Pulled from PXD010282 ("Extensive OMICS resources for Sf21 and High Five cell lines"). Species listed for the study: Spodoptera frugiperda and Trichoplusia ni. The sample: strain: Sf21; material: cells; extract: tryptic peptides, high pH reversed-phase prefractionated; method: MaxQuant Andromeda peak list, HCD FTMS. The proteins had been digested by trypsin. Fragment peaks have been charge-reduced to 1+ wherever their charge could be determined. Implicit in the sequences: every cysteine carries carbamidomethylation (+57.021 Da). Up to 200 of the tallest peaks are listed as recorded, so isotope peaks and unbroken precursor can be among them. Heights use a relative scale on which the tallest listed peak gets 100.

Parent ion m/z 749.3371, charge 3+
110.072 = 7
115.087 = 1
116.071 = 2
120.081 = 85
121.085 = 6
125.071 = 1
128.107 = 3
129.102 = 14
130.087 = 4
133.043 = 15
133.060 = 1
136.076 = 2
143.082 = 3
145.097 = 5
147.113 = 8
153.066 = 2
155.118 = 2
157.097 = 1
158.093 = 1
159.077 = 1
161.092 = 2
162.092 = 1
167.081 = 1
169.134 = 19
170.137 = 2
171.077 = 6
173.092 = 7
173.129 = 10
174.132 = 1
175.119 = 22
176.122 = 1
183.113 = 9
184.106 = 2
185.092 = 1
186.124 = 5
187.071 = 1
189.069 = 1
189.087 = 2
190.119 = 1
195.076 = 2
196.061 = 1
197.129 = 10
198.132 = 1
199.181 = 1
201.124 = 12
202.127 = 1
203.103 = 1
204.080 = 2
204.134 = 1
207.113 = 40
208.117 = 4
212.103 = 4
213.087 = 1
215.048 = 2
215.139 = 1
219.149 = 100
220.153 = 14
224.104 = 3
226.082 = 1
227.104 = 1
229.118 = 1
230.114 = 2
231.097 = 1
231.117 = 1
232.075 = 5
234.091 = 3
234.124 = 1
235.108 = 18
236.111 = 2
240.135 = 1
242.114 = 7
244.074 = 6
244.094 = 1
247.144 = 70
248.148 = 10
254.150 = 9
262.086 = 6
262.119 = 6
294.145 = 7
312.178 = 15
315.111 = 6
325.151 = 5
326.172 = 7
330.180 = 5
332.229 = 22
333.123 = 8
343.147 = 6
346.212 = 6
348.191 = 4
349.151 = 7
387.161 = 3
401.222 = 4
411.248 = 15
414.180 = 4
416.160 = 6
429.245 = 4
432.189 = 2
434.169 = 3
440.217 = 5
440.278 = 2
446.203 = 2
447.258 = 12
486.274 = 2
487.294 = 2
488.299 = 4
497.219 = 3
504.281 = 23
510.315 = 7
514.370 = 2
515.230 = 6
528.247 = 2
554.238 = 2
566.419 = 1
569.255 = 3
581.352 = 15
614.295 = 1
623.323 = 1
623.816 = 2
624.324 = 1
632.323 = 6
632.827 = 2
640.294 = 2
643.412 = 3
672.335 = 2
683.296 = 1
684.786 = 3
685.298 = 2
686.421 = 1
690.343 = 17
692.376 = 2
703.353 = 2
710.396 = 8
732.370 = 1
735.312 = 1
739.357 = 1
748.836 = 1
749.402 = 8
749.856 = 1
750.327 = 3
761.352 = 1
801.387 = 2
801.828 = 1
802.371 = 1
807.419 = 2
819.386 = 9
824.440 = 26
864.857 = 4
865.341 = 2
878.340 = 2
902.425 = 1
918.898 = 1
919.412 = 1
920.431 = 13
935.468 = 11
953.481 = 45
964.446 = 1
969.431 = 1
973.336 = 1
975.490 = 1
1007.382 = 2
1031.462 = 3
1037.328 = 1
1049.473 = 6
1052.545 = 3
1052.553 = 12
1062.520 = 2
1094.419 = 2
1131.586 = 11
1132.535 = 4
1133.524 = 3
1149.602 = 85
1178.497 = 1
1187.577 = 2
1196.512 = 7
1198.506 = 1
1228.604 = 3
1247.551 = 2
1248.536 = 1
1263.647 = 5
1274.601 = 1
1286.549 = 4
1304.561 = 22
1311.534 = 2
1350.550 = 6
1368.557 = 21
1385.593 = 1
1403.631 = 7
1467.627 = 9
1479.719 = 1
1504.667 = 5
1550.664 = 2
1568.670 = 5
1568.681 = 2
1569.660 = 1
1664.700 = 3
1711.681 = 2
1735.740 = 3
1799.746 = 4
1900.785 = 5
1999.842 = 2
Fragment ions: 147.113: y1+ +K, 332.229: y3+ +GK, 504.281: y5+ +GN[Deamidated], 690.343: y7+ +GE, 819.386: y8+ +E, 920.431: y9+ +T, 1049.473: y10+ +E, 1196.512: y11+ +M[Oxidation], 1311.534: y12+ +D, 1368.557: y13+ +G, 684.786: y13++, 1467.627: y14+ +V, 1568.670: y15+ +T, 864.857: y16++ +C, 1900.785: y18+ +TA, 1999.842: y19+ +V, 247.144: b2+ +VF, 346.212: b3+ +V, 447.258: b4+ +T, 935.468: b9+, 1799.746: b17+, 129.102: y1-H2O+, 130.087: y1-NH3+, 672.335: y7-H2O+, 902.425: y9-H2O+, 1031.462: y10-H2O+, 1178.497: y11-H2O+, 1304.561: y13-CH4SO+, 1350.550: y13-H2O+, 1403.631: y14-CH4SO+, 1504.667: y15-CH4SO+, 1550.664: y15-H2O+, 1664.700: y16-CH4SO+, 1711.681: y16-NH3+, 1735.740: y17-CH4SO+, 429.245: b4-H2O+, 1133.524: b11-CH4SO+, 219.149: a2+, 145.097: int. TA-CO, 157.097: int. VG, 159.077: int. EG-CO, 173.092: int. TA, 173.129: int. VT-CO, 183.113: int. VT-H2O, 186.124: int. GK, 187.071: int. EG, 201.124: int. VT, 203.103: int. ET-CO, 204.080: int. AC-CO, 213.087: int. ET-H2O, 226.082: int. GEG-H2O, 231.097: int. ET, 232.075: int. AC, 234.091: int. CT-CO, 244.074: int. CT-H2O, 244.094: int. GEG, 262.086: int. CT, 315.111: int. TAC-H2O, 330.180: int. FVT-H2O, 333.123: int. TAC, 348.191: int. FVT, 432.189: int. VTAC, 434.169: int. TACT, 120.081: imm(F), 133.043: imm(C(cam)), 121.085: imm(F) 13C, 174.132: int. VT-CO 13C, 202.127: int. VT 13C, 220.153: a2+ 13C, 248.148: b2+ 13C, 1569.660: y15+ 13C
Candidates, best first:
1. VFVTACTVGDM[Oxidation]ETEGEGN[Deamidated]GKK (95%)
Modifications: oxidation on M11 and deamidation on N18
Formula: C92H148N24O37S2
Bonds covered: 17 of 20
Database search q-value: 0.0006
Measured neutral mass: 2244.989 Da